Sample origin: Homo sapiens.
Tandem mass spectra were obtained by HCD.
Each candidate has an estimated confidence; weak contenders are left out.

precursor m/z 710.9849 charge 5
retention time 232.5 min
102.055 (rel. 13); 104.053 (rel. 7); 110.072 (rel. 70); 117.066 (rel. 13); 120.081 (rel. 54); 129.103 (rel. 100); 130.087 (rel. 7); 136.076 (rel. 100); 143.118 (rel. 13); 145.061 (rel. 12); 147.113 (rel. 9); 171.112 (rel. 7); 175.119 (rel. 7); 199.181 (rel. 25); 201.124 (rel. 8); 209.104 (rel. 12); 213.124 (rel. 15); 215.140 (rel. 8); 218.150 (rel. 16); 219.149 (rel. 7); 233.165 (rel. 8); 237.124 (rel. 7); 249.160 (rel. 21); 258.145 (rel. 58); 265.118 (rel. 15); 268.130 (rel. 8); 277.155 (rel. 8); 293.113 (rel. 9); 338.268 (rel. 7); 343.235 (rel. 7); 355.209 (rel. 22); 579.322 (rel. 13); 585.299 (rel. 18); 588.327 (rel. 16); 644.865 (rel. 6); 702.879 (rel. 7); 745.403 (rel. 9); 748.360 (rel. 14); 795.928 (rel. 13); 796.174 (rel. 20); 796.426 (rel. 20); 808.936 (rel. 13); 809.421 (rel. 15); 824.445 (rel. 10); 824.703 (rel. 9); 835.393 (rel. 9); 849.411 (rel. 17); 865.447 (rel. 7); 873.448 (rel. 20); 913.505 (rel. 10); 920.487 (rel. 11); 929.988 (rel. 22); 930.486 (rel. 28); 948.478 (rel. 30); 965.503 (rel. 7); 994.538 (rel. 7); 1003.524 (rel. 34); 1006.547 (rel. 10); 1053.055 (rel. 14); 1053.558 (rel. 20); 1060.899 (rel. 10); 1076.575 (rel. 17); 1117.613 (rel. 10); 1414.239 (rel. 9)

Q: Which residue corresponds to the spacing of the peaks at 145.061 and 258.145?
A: The distance between the peaks is 113.084, which fits the residue mass of leucine or isoleucine (L/I), 113.084.

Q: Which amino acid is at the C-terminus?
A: That is lysine (K).

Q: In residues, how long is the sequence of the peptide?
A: Residues: 31.

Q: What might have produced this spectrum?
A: SGLIYEETRGVLKVFLENVIRDAVTYTEHAK
Estimated probability: 99%
Could also be: -

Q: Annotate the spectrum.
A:
136.076  immonium Y
129.103  y1-18
110.072  immonium H
258.145  b3
120.081  immonium F
1003.524  y17(2+)
948.478  y8
930.486  y16(2+) isotope
355.209  y3
929.988  y16(2+)
249.160  internal IY-28
873.448  y15(2+)
1053.558  y18(2+) isotope
585.299  y5
849.411  y7
218.150  y2
265.118  internal TY
748.360  y6
1053.055  y18(2+)
117.066  a2
143.118  internal GL-28
102.055  immonium E
145.061  b2
209.104  internal HA
1006.547  y26(3+)
1060.899  y27(3+)
147.113  y1
293.113  internal YE
277.155  internal IY
201.124  y2-17
171.112  internal GL
130.087  y1-17
237.124  internal TY-28

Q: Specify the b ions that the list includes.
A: b2 and b3.